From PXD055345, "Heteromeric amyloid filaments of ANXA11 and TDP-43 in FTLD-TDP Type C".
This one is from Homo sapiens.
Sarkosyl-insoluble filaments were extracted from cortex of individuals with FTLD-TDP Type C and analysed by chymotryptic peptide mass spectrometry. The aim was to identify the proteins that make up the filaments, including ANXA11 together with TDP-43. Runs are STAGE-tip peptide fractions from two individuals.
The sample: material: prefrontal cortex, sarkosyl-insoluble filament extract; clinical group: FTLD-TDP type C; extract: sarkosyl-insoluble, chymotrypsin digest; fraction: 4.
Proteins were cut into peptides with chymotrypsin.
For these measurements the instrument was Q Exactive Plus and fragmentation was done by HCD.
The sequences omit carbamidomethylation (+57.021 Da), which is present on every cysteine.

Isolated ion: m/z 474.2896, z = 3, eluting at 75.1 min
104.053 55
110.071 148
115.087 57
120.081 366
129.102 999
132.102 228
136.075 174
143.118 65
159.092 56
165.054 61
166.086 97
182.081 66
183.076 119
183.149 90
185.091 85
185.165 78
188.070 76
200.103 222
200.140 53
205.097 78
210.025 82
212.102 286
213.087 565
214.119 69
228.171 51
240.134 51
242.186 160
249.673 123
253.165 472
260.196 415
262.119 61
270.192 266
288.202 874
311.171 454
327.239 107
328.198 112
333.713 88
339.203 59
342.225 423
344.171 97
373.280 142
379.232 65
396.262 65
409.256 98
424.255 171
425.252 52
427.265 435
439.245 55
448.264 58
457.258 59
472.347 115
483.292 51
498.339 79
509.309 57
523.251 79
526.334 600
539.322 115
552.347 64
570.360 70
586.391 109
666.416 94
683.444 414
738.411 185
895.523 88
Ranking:
1. AQKVVPDPNVIKL: 99%
Modifications: none | Theoretical neutral mass: 1419.8449 Da | Error: +1.4 ppm | Share of listed intensity explained: 45% | Measured neutral mass: 1419.847 Da | Order not fixed by the main ion series: A1-Q2, P6-D7
Peak annotations: y1+ at 132.10 | b2-NH3+ at 183.08 | b2+ at 200.10 | y2-H2O+ at 242.19 | y2+ at 260.20 | b3-NH3+ at 311.17 | internal KVV at 327.24 | b3+ at 328.20 | y6-NH3++ at 333.71 | y6++ at 342.23 | y3+ at 373.28 | b4-H2O+ at 409.26 | internal PNVI at 424.26 | b4+ at 427.27 | y8++ at 448.26 | y4+ at 472.35 | a5+ at 498.34 | b5-NH3+ at 509.31 | internal PDPNV at 523.25 | b5+ at 526.33 | internal PNVIK at 552.35 | y5+ at 586.39 | y6-NH3+ at 666.42 | y6+ at 683.44 | b7+ at 738.41 | y8+ at 895.52